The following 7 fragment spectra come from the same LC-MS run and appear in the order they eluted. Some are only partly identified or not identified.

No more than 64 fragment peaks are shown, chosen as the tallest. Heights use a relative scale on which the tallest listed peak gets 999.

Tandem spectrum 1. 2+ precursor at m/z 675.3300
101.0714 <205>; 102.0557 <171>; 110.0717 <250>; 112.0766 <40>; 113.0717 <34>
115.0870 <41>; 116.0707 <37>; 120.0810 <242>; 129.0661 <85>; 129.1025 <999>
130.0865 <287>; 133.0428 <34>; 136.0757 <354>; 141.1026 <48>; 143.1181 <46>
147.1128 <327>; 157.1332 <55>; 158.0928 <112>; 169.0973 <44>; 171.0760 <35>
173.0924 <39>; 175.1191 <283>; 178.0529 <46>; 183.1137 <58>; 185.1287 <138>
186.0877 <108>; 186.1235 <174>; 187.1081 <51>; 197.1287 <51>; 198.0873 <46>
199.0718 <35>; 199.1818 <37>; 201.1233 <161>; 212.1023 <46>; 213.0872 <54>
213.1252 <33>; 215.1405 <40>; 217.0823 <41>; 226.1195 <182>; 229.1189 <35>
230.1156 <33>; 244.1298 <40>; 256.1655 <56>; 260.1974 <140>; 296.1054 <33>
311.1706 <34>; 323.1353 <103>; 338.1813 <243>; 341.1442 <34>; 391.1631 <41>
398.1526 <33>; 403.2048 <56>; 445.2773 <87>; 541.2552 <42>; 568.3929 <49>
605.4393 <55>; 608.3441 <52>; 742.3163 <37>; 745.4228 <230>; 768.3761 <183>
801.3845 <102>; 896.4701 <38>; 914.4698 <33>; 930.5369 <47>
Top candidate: (-17.03)-QNLDKC(+57.02)YGQIK, 99%
Share of listed intensity explained: 41%
Measured neutral mass: 1348.645 Da
Residues the ladder does not order: Q1-D4, G8-Q9
Peak assignments:
y(1): 147.1128
y(2): 260.1974
y(4): 445.2773
y(5): 608.3441
y(6): 768.3761
y(7): 896.4701
b(6): 742.3163
y(1)-H2O: 129.1025
y(1)-NH3: 130.0865
a(2): 198.0873
a(3): 311.1706
imm Q: 101.0714
imm C(cam): 133.0428
imm Y: 136.0757

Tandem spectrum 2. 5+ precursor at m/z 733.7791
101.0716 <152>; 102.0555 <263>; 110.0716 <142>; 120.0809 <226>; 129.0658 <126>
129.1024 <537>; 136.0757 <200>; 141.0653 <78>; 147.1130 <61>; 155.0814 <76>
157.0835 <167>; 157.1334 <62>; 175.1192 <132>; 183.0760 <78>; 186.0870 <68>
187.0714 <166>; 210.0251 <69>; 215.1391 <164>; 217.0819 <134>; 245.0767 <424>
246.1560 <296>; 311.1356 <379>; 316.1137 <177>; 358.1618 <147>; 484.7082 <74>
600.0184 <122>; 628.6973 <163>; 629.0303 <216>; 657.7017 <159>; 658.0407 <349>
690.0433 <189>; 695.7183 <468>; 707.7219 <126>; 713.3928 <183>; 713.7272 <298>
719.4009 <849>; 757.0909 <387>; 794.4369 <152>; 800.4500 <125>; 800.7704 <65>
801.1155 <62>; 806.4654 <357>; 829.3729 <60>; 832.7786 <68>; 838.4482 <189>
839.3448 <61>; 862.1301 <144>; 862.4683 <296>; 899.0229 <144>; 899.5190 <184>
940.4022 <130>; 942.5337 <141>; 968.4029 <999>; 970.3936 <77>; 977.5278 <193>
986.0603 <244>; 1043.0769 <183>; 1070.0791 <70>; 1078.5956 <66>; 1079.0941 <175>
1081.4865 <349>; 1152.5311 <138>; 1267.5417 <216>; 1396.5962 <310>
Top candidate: (-17.03)-QAQQERDELADEIANSSGKGALALEEKRRLEAR, 90%
Share of listed intensity explained: 73%
Measured neutral mass: 3663.859 Da
Residues the ladder does not order: Q1-A2, Q4-E8, G18-K19, G20-E31
Peak assignments:
y(1): 175.1192
y(2): 246.1560
y(14)++: 806.4654
y(16)++: 899.0229
y(17)++: 942.5337
y(17)+++: 628.6973
y(18)++: 986.0603
y(18)+++: 657.7017
y(19)++: 1043.0769
y(19)+++: 695.7183
y(20)++: 1078.5956
y(20)+++: 719.4009
y(21)+++: 757.0909
y(23)+++: 838.4482
y(24)+++: 862.1301
b(2): 183.0760
b(3): 311.1356
b(8): 968.4029
b(8)++: 484.7082
b(9): 1081.4865
b(10): 1152.5311
b(11): 1267.5417
b(12): 1396.5962
y(18)-NH3++: 977.5278
y(20)-NH3++: 1070.0791
a(2): 155.0814
internal GA: 129.0658
internal AN: 186.0870
internal AD: 187.0714
internal DE-CO: 217.0819
internal DE: 245.0767
internal ADE: 316.1137
internal DEL: 358.1618
imm Q: 101.0716
imm E: 102.0555
y(17)+++ isotope: 629.0303
y(18)+++ isotope: 658.0407
y(24)+++ isotope: 862.4683
y(16)++ isotope: 899.5190

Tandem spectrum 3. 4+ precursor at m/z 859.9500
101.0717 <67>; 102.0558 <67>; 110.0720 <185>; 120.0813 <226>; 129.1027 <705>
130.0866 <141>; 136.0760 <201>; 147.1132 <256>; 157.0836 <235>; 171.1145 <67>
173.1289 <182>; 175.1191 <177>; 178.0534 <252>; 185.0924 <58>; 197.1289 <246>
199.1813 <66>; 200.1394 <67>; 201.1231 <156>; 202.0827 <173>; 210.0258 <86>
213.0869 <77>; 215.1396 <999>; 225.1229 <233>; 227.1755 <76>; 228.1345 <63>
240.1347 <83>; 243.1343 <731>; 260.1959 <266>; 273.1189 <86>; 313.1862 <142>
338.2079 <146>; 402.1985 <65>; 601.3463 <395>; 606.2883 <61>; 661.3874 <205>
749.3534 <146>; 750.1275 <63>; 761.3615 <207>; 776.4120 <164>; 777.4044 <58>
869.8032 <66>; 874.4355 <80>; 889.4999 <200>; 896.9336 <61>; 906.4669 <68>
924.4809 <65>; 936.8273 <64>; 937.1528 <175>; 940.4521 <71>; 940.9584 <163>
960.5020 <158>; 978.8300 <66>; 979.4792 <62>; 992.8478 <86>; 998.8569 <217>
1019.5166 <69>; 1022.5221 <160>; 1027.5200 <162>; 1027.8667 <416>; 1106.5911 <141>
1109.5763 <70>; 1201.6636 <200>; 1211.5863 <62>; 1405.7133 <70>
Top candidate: ELISN(+0.98)ASDALDKIRYESLTDPSKLDSGKELK, 50% / ELISNASDALDKIRYESLTDPSKLDSGKELK with an M+1 precursor, 40%
Measured neutral mass: 3435.771 Da
Peak assignments (best match):
y(1): 147.1132
y(2): 260.1959
y(6): 661.3874
y(7): 776.4120
y(8): 889.4999
y(11): 1201.6636
y(11)++: 601.3463
y(25)+++: 936.8273
y(26)+++: 960.5020
y(27)+++: 998.8569
y(28)+++: 1027.8667
b(2): 243.1343
y(1)-H2O: 129.1027
y(1)-NH3: 130.0866
b(2)-H2O: 225.1229
b(3)-H2O: 338.2079
a(1): 102.0558
a(2): 215.1396
internal IS-CO: 173.1289
internal PS: 185.0924
internal LI-CO: 199.1813
internal IS: 201.1231
internal DP: 213.0869
internal LI: 227.1755
internal PSK: 313.1862
internal SGKE: 402.1985
imm Y: 136.0760

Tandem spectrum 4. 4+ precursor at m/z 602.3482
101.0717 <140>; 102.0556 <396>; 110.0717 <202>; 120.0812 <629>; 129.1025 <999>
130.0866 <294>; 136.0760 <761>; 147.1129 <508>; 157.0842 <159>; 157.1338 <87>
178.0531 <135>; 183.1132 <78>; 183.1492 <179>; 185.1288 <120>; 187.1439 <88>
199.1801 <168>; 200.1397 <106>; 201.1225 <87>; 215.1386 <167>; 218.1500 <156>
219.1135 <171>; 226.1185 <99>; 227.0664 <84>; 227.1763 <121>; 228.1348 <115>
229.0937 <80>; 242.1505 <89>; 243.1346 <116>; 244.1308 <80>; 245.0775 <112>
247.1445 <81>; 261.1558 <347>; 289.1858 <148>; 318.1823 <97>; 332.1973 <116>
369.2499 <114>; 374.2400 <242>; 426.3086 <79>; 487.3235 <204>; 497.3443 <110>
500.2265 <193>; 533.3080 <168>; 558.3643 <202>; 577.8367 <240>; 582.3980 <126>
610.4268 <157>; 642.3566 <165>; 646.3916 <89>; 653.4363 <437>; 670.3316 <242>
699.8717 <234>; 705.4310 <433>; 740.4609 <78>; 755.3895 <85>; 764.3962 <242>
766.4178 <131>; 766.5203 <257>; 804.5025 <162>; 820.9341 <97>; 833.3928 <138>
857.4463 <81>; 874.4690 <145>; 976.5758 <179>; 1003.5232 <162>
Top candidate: GVKLLAALLEDEGGSGRPLLQAAK, 90%
Share of listed intensity explained: 40%
Measured neutral mass: 2405.364 Da
Residues the ladder does not order: G1-A6, G13-R17, P18-Q21
Peak assignments:
y(1): 147.1129
y(2): 218.1500
y(3): 289.1858
y(7): 740.4609
y(12)++: 577.8367
y(13)++: 642.3566
y(14)++: 699.8717
y(15)++: 764.3962
y(16)++: 820.9341
b(6): 582.3980
b(7): 653.4363
b(8): 766.5203
y(1)-NH3: 130.0866
y(2)-H2O: 200.1397
y(2)-NH3: 201.1225
y(15)-H2O++: 755.3895
a(2): 129.1025
internal LLAA: 369.2499
internal KLLA: 426.3086
imm Q: 101.0717
imm E: 102.0556

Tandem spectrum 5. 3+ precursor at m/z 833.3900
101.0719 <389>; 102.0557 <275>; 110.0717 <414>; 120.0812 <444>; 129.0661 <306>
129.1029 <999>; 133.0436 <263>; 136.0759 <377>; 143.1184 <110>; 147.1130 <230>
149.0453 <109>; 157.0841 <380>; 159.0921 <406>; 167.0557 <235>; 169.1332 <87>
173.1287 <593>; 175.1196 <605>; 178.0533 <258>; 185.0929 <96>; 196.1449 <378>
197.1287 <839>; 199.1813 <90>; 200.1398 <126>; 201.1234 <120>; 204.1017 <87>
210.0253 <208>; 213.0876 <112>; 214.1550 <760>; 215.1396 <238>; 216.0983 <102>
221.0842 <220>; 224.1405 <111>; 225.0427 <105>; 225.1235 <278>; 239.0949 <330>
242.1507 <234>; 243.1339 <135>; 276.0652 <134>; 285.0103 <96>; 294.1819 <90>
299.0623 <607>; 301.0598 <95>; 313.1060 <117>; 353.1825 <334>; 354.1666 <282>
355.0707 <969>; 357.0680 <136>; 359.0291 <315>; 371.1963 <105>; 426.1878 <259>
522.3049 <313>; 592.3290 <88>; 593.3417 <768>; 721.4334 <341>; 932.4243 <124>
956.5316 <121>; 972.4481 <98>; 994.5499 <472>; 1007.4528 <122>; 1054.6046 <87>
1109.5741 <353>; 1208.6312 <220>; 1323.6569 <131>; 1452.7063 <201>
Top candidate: QIELAC(+57.02)DSQEDVDSWKASFLR with an M+1 precursor, 80% / QIELAC(+57.02)DSQ(+0.98)EDVDSWKASFLR, 5%
Measured neutral mass: 2497.148 Da (M+1 peak)
Peak assignments (best match):
y(1): 175.1196
y(4): 522.3049
y(5): 593.3417
y(6): 721.4334
y(8): 994.5499
y(9): 1109.5741
y(10): 1208.6312
y(11): 1323.6569
y(12): 1452.7063
y(17)++: 1007.4528
b(2): 242.1507
b(3): 371.1963
b(2)-H2O: 224.1405
b(2)-NH3: 225.1235
b(3)-H2O: 353.1825
b(3)-NH3: 354.1666
a(1): 101.0719
a(2): 214.1550
imm E: 102.0557
imm F: 120.0812
imm C(cam): 133.0436
imm W: 159.0921

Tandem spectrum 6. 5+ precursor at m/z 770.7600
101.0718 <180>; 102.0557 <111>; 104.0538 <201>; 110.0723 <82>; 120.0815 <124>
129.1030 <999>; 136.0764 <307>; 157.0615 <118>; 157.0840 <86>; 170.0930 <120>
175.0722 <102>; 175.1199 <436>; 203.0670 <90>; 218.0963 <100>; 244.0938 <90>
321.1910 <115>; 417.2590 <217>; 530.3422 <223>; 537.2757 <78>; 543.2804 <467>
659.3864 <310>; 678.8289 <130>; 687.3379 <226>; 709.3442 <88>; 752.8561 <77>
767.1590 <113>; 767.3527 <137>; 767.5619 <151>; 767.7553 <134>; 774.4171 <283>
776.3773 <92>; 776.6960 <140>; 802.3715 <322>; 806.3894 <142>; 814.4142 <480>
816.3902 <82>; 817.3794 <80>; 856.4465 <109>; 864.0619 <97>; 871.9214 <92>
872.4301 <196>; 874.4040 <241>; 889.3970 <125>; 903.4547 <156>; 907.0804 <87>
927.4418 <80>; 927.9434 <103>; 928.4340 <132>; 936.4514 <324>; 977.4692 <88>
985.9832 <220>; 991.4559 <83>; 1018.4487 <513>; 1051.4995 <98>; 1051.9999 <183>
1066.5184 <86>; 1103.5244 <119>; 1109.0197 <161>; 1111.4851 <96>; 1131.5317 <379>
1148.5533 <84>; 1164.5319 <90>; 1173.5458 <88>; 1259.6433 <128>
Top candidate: SDQSRLDSELKNMQDMVEDYRNKYEDEINKR with an M+1 precursor, 60% / SDQSRLDSELKNMQ(+0.98)DMVEDYRNKYEDEINKR, 30%
Measured neutral mass: 3848.764 Da (M+1 peak)
Peak assignments (best match):
y(1): 175.1199
y(3): 417.2590
y(4): 530.3422
y(5): 659.3864
y(6): 774.4171
y(7): 903.4547
y(8): 1066.5184
y(12)++: 814.4142
y(12)+++: 543.2804
y(13)++: 871.9214
y(14)++: 936.4514
y(15)++: 985.9832
y(16)++: 1051.4995
y(17)++: 1109.0197
y(20)+++: 864.0619
b(2): 203.0670
b(6): 687.3379
b(7): 802.3715
b(8): 889.3970
b(9): 1018.4487
b(10): 1131.5317
b(13)++: 752.8561
b(15)++: 874.4040
b(19)++: 1111.4851
b(23)+++: 928.4340
y(5)-H2O++: 321.1910
y(14)-H2O++: 927.4418
y(14)-NH3++: 927.9434
y(15)-NH3++: 977.4692
y(18)-NH3++: 1164.5319
b(12)-NH3++: 678.8289
a(2): 175.0722
prec-NH3^5: 767.1590
internal DQ: 244.0938
imm Q: 101.0718
imm E: 102.0557
imm M: 104.0538
imm Y: 136.0764
prec-NH3^5 isotope: 767.3527
y(13)++ isotope: 872.4301
y(16)++ isotope: 1051.9999

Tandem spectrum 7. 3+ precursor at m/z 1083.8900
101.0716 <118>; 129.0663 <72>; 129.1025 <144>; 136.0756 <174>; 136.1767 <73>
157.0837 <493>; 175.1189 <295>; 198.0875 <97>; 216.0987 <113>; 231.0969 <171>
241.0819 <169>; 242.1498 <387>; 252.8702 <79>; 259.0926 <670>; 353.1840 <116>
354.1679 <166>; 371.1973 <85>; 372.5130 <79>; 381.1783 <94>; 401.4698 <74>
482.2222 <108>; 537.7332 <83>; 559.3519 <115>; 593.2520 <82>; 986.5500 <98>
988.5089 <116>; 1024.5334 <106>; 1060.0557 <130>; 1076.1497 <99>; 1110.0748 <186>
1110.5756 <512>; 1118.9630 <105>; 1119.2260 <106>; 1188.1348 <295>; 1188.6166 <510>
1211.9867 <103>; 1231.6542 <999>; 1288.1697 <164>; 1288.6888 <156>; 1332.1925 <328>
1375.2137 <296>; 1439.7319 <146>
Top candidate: EEIQSSISGVTAAYNREQLWLANEGLITR with an M+1 precursor, 70% / EEIQSSISGVTAAYNREQ(+0.98)LWLANEGLITR, 10% / EEIQSSISGVTAAYN(+0.98)REQLWLANEGLITR, 10%
Measured neutral mass: 3248.648 Da (M+1 peak)
Peak assignments (best match):
y(1): 175.1189
y(5): 559.3519
y(9): 986.5500
y(16)++: 988.5089
y(19)++: 1110.0748
y(21)++: 1188.1348
y(22)++: 1231.6542
y(23)++: 1288.1697
y(25)++: 1375.2137
b(2): 259.0926
b(21)++: 1188.6166
b(2)-H2O: 241.0819
b(3)-H2O: 354.1679
b(4)-H2O: 482.2222
a(2): 231.0969
internal QS-H2O: 198.0875
internal QS: 216.0987
internal IQ: 242.1498
imm Q: 101.0716
imm Y: 136.0756
y(19)++ isotope: 1110.5756

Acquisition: Source organism: Homo sapiens. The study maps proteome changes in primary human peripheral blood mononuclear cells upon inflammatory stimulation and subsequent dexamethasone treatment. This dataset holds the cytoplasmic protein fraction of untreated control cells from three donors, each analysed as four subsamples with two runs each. Sample details: material: peripheral blood mononuclear cells; treatment: untreated control; extract: cytoplasmic proteins; method: LC-MS/MS, Q Exactive. Proteins were cut into peptides with trypsin. Acquired with HCD fragmentation.